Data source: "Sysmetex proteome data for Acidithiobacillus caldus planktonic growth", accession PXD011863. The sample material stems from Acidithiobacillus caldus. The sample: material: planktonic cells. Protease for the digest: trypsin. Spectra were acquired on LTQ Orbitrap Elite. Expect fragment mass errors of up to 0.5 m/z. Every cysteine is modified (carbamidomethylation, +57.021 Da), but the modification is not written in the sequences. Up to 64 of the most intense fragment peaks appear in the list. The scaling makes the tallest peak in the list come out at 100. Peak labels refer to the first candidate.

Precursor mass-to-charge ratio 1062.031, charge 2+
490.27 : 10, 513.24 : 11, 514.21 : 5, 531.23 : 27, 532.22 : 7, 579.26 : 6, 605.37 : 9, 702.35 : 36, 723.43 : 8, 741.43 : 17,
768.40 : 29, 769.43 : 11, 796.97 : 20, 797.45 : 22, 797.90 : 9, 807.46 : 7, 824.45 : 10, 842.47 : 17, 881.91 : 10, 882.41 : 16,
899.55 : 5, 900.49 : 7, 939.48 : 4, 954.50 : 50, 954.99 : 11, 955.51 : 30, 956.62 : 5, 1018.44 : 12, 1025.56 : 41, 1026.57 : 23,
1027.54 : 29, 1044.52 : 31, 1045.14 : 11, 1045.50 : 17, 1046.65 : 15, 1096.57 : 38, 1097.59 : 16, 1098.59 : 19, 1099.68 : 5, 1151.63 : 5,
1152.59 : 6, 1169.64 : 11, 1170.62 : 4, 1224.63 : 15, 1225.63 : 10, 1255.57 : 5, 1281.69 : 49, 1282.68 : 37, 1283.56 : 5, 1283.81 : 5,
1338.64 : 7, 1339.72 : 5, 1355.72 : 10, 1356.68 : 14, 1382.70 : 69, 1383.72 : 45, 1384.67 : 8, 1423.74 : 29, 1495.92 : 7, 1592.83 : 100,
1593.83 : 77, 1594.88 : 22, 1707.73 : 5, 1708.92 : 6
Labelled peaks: 490.27: y4, 513.24: b5-H2O, 531.23: b5, 532.22: b5 iso1, 605.37: y5, 723.43: b7-H2O, 741.43: b7, 768.40: y6, 769.43: y6 iso1, 796.97: y14²⁺, 824.45: b8-H2O, 842.47: b8, 882.41: b9-NH3, 899.55: b9, 954.50: y7, 954.99: y17²⁺, 1025.56: y8, 1026.57: y8 iso1, 1027.54: b10, 1096.57: y9, 1097.59: y9 iso1, 1098.59: b11, 1099.68: b11 iso1, 1151.63: b12-H2O, 1152.59: b12-NH3, 1169.64: b12, 1170.62: b12 iso1, 1224.63: y10, 1225.63: y10 iso1, 1281.69: y11, 1282.68: y11 iso1, 1338.64: b13-NH3, 1339.72: b13-NH3 iso1, 1355.72: b13, 1382.70: y12, 1383.72: y12 iso1, 1495.92: y13, 1592.83: y14, 1593.83: y14 iso1, 1707.73: y15, 1708.92: y15 iso1
Candidates:
* LTNSDPITGQAAWYDLMVK (very high)
Modifications: none
Elemental formula: C95H147N23O30S
Calculated mass: 2122.0405 Da
Backbone bonds with an ion: 13 of 18
Measured neutral mass: 2122.047 Da
Residues whose order the peaks leave open: L1-T2, N3-S4, L16-K19